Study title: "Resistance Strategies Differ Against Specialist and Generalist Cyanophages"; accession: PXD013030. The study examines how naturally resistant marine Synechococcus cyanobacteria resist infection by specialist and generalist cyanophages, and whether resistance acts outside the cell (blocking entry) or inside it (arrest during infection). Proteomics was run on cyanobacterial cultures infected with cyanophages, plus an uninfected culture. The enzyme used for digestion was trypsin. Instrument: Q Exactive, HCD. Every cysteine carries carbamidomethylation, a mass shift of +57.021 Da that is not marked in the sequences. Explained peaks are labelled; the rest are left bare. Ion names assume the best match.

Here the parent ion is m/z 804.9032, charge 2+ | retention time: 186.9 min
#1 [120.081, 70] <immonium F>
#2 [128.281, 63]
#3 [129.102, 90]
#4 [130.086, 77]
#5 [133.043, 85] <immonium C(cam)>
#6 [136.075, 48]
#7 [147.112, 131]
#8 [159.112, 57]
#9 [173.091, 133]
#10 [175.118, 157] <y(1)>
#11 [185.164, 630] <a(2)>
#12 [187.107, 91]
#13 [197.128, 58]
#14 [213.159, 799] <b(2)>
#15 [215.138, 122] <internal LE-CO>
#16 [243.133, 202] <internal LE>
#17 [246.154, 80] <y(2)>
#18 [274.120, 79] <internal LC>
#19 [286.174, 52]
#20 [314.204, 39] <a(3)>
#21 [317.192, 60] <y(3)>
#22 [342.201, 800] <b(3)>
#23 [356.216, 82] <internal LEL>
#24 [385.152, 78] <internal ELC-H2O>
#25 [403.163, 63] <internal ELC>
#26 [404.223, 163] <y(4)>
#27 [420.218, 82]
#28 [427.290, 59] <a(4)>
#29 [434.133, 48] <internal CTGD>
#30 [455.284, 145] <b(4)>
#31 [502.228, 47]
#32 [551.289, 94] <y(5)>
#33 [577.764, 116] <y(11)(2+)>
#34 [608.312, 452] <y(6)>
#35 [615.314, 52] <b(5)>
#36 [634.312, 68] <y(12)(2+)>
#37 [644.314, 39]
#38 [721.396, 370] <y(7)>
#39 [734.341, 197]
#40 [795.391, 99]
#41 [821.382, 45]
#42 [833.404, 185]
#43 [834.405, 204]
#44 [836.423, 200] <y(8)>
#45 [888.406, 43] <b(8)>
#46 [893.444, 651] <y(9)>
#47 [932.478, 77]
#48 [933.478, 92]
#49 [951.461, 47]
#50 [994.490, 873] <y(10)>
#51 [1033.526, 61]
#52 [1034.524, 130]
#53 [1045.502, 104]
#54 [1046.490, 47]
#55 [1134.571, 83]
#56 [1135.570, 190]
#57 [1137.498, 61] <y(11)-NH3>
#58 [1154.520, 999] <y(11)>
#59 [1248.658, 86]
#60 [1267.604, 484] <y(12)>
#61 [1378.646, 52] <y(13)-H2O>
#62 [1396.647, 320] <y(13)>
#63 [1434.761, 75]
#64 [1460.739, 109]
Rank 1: VLELCTGDLGFSAAR (99%)
Precursor mass error: -3.7 ppm | Cleavages seen: 13 of 14 | Order taken from the database: V1-L2